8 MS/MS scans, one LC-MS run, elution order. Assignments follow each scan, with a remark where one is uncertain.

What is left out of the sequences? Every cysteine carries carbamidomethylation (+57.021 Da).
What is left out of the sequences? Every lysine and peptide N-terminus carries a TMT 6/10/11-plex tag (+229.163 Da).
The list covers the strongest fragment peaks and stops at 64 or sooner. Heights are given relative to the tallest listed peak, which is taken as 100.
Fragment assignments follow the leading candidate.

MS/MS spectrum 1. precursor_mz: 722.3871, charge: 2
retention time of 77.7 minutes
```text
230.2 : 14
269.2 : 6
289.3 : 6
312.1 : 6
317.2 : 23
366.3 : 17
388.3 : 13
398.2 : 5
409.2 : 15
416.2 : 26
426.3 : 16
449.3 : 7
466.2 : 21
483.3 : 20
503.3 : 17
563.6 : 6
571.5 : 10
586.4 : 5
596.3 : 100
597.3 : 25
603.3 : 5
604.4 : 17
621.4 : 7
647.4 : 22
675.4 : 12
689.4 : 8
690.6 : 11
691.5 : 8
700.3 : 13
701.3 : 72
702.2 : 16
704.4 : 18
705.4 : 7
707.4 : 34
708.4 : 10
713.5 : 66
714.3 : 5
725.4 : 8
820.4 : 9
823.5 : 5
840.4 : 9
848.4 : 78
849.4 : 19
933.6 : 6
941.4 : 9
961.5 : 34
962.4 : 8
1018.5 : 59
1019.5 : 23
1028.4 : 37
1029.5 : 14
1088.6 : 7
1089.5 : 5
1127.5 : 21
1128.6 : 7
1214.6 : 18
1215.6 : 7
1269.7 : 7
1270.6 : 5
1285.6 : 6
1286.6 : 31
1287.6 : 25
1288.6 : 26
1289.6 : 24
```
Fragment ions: 289.3 -> a1, 312.1 -> y3-17, 317.2 -> b1, 388.3 -> a2, 398.2 -> b2-18, 409.2 -> y4-17, 416.2 -> b2, 426.3 -> y4, 466.2 -> y5-17, 483.3 -> y5, 503.3 -> b3, 586.4 -> b4-18, 596.3 -> y6, 597.3 -> y6 iso1, 604.4 -> b4, 701.3 -> b5-18, 702.2 -> b5-18 iso1, 713.5 -> precursor-18^2, 725.4 -> y7, 820.4 -> a6, 823.5 -> y8-17, 840.4 -> y8, 848.4 -> b6, 849.4 -> b6 iso1, 933.6 -> a7, 941.4 -> y9, 961.5 -> b7, 962.4 -> b7 iso1, 1018.5 -> b8, 1019.5 -> b8 iso1, 1028.4 -> y10, 1029.5 -> y10 iso1, 1127.5 -> y11, 1128.6 -> y11 iso1, 1269.7 -> b11, 1270.6 -> b11 iso1
Suggested sequence: SVSTDELGPPGR, 0.99
Modified residues: only the fixed ones | Taxon: Homo sapiens | Measured neutral mass: 1442.760 Da | Order not shown by the fragments: P9-G11

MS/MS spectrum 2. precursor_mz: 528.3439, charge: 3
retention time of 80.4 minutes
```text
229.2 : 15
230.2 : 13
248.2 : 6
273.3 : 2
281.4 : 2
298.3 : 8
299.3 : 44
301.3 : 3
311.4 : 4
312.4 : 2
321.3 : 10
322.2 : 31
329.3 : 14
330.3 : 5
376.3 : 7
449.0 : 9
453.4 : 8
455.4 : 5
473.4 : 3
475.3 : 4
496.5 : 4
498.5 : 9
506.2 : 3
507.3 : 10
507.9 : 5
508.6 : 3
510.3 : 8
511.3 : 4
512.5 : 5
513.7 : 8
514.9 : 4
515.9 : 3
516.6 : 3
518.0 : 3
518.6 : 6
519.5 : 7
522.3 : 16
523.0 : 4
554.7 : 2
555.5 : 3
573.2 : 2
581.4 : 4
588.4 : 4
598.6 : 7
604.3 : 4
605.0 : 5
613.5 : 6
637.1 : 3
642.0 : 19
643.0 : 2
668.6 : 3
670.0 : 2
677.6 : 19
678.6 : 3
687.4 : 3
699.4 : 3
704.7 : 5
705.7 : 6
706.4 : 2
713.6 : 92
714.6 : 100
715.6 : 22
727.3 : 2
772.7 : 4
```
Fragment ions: 301.3 -> b1, 376.3 -> y1, 449.0 -> y3^2, 475.3 -> b3, 498.5 -> y4^2, 522.3 -> precursor-18^3, 588.4 -> b4, 642.0 -> y7^2, 687.4 -> b5
Suggested sequence: ASSIVYKK, 0.90
Modified residues: only the fixed ones | Taxon: Homo sapiens | Measured neutral mass: 1582.010 Da | Order not shown by the fragments: Y6-K7

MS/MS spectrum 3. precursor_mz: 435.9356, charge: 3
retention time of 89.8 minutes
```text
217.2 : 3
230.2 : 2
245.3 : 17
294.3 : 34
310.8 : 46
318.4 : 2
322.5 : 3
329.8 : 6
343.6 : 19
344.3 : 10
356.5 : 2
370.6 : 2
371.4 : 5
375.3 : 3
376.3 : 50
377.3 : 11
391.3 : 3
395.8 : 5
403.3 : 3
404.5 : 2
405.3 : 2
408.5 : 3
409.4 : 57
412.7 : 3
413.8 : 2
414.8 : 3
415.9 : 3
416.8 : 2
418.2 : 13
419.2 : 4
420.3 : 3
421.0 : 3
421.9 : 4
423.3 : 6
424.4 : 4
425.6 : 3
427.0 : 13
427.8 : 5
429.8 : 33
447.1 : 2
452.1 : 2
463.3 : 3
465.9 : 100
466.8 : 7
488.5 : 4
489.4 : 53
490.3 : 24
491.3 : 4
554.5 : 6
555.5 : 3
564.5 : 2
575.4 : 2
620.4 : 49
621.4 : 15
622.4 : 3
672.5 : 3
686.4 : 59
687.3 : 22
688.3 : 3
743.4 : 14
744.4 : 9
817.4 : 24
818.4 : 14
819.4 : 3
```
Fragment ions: 245.3 -> y2^2, 294.3 -> b3^2, 310.8 -> y3^2, 343.6 -> b4^2, 376.3 -> y1, 377.3 -> y1 iso1, 409.4 -> b5^2, 465.9 -> b6^2, 489.4 -> y2, 490.3 -> y2 iso1, 620.4 -> y3, 621.4 -> y3 iso1, 686.4 -> b4, 687.3 -> b4 iso1, 817.4 -> b5, 818.4 -> b5 iso1
Suggested sequence: EEVVMLK, 0.70; other, 0.30
Measured neutral mass: 1304.785 Da

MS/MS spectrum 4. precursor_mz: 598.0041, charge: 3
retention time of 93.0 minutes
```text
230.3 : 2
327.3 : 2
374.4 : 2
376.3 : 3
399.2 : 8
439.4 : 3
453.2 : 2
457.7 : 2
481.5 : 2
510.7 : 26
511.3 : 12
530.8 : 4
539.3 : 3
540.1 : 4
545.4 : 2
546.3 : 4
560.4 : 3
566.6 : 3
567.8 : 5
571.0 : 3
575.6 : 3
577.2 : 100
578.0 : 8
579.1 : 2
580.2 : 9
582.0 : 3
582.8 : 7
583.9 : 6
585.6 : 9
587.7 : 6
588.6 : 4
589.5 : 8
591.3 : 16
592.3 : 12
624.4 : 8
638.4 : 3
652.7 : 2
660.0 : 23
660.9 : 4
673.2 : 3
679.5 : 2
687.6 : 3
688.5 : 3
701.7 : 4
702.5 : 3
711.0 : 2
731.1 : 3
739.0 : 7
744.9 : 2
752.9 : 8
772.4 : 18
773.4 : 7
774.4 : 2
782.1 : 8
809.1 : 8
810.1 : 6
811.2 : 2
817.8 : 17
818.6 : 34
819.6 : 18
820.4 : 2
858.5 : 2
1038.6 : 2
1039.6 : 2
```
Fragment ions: 510.7 -> b5^2, 545.4 -> y4, 560.4 -> b6^2, 624.4 -> b7^2, 660.0 -> b8^2, 752.9 -> b9^2, 772.4 -> y6, 773.4 -> y6 iso1
Suggested sequence: CKGTDVQAWIR, 0.99
Modified residues: only the fixed ones | Taxon: Gallus gallus | Measured neutral mass: 1790.990 Da | Order not shown by the fragments: C1-D5, I10-R11

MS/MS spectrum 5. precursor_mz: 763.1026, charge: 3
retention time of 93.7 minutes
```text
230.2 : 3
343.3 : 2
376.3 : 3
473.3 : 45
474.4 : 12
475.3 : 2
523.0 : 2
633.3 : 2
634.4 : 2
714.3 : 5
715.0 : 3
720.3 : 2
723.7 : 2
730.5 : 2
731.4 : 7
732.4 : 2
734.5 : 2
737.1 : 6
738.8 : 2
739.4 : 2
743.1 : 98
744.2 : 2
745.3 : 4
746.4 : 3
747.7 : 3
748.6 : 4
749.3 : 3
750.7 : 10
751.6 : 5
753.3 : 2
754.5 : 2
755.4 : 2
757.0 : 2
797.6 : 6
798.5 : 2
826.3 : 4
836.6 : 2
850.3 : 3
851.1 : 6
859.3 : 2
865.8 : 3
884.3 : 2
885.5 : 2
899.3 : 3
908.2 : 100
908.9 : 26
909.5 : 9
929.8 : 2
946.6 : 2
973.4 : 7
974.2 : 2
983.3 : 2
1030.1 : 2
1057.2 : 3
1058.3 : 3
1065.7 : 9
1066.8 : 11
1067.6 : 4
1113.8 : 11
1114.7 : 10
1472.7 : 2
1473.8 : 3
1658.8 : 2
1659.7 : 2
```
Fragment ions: 376.3 -> y1, 473.3 -> y2, 474.4 -> y2 iso1, 523.0 -> y5^2, 865.8 -> y12^2, 908.2 -> b13^2, 973.4 -> y14^2
Suggested sequence: ISQGSSGSYFVKDPK, 0.99
Modified residues: only the fixed ones | Taxon: Homo sapiens | Measured neutral mass: 2286.286 Da | Order not shown by the fragments: S2-Q3, G4-F10, V11-D13

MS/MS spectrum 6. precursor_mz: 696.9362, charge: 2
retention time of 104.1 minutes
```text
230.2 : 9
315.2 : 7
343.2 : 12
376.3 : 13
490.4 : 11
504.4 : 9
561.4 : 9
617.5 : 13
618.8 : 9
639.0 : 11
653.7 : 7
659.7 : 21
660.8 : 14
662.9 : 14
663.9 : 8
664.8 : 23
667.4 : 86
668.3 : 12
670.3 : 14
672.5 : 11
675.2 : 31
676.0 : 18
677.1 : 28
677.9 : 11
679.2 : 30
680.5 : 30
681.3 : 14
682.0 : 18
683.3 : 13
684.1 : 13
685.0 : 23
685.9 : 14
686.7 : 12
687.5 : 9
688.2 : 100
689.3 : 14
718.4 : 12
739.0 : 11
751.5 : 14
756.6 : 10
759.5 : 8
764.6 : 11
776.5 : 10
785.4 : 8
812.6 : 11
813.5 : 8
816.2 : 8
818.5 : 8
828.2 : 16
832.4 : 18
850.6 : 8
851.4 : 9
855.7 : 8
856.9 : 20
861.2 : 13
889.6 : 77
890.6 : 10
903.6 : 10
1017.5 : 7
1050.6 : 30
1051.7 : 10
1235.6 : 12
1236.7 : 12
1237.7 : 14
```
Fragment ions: 315.2 -> a1, 343.2 -> b1, 376.3 -> y1, 490.4 -> b2, 504.4 -> y2, 561.4 -> b3, 617.5 -> y3, 675.2 -> b4, 676.0 -> b4 iso1, 688.2 -> precursor-18^2, 718.4 -> y4, 759.5 -> b5-17, 776.5 -> b5, 832.4 -> y5, 889.6 -> b6, 890.6 -> b6 iso1, 903.6 -> y6, 1017.5 -> b7, 1050.6 -> y7, 1051.7 -> y7 iso1
Suggested sequence: IFANTIQK, 0.99
Modified residues: only the fixed ones | Taxon: Homo sapiens | Measured neutral mass: 1391.858 Da | Order not shown by the fragments: none

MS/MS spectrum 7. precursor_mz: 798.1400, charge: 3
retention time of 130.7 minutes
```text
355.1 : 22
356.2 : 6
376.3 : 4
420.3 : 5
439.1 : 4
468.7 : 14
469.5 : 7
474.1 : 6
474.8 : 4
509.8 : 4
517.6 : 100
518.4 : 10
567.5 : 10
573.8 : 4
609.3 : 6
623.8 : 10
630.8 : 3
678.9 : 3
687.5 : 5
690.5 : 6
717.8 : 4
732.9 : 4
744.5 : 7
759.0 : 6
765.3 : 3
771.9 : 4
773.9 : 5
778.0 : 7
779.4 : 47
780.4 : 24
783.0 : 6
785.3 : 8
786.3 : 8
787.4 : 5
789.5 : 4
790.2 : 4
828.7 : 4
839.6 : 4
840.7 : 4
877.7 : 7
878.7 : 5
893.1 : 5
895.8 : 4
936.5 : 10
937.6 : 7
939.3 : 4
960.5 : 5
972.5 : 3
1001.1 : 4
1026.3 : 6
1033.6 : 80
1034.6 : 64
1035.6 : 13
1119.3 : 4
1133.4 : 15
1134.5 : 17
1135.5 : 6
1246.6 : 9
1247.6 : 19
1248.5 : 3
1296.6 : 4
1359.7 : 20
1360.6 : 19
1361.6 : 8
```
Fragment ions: 468.7 -> y6^2, 517.6 -> y7^2, 567.5 -> b9^2, 573.8 -> y8^2, 609.3 -> b3, 623.8 -> b10^2, 759.0 -> y12^2, 779.4 -> b5, 780.4 -> b5 iso1, 839.6 -> y5, 936.5 -> y6, 937.6 -> y6 iso1, 1033.6 -> y7, 1034.6 -> y7 iso1, 1133.4 -> b9, 1246.6 -> b10, 1359.7 -> b11, 1360.6 -> b11 iso1
Suggested sequence: YTDGLPAADLIPPPLKPR, 0.99
Modified residues: only the fixed ones | Taxon: Homo sapiens | Measured neutral mass: 2391.398 Da | Order not shown by the fragments: Y1-D3, G4-L5, A7-D9, P14-R18

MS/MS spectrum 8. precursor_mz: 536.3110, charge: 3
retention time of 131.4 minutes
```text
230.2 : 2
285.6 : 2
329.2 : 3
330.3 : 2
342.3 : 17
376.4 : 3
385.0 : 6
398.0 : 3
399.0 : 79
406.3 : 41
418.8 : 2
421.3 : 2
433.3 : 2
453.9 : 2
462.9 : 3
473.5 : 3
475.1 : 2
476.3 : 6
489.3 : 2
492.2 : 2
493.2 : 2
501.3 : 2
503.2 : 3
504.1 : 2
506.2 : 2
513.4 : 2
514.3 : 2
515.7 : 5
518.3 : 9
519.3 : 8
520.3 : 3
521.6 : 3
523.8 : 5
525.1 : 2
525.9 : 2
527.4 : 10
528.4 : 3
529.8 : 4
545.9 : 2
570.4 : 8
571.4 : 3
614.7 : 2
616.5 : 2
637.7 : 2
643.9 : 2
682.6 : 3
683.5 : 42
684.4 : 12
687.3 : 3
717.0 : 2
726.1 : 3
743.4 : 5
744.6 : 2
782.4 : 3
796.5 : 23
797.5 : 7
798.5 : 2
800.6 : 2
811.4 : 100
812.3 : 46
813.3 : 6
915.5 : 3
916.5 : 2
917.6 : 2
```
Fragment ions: 329.2 -> b1, 342.3 -> b4^2, 399.0 -> b5^2, 406.3 -> y6^2, 462.9 -> y7^2, 570.4 -> b3, 571.4 -> b3 iso1, 683.5 -> b4, 684.4 -> b4 iso1, 717.0 -> b10^2, 796.5 -> b5, 797.5 -> b5 iso1, 811.4 -> y6, 812.3 -> y6 iso1
Suggested sequence: VIQIIPYDFNR, 0.90
Modified residues: only the fixed ones | Taxon: Homo sapiens | Measured neutral mass: 1605.911 Da | Order not shown by the fragments: I2-Q3, P6-N10

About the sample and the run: The sample comes from Homo sapiens. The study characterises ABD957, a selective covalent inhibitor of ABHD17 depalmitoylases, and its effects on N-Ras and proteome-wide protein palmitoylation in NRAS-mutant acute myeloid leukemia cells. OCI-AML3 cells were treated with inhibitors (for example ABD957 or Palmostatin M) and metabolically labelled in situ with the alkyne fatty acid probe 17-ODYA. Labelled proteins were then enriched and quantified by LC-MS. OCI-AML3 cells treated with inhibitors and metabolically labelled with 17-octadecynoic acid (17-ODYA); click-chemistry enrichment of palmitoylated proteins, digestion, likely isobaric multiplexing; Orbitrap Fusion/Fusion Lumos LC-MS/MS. Sample details: strain: OCI-AML3; material: cells. For digestion, trypsin was used. Ion dissociation was performed by CID. The fragment scans are low resolution (about ±0.5 m/z).